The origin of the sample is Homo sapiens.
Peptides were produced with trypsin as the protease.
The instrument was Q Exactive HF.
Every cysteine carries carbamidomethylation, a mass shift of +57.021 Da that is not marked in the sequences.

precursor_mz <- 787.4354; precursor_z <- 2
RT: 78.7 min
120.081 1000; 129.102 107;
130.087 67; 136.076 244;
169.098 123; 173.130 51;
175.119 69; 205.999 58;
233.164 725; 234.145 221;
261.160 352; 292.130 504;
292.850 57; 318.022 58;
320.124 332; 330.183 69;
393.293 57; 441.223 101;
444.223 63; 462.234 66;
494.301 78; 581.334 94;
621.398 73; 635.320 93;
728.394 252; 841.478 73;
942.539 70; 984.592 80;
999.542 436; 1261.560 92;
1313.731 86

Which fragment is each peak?
234.145: y2 +SK | 494.301: y4 +FI | 581.334: y5 +S | 728.394: y6 +F | 841.478: y7 +I | 942.539: y8 +T | 999.542: y9 +G | 1313.731: y12 +NSL | 261.160: b2 +FL | 462.234: b4 +NS | 129.102: y1-18 | 130.087: y1-17 | 444.223: b4-18 | 233.164: a2 | 120.081: Imm-F

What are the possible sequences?
FLNSLGTIFSFISK
Posterior probability: 0.99
Alternatives: nothing close

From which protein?
Ceramide-1-phosphate transfer protein (CPTP, Q5TA50), residues 42 to 55.

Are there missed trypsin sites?
The peptide contains none.

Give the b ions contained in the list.
b2 and b4.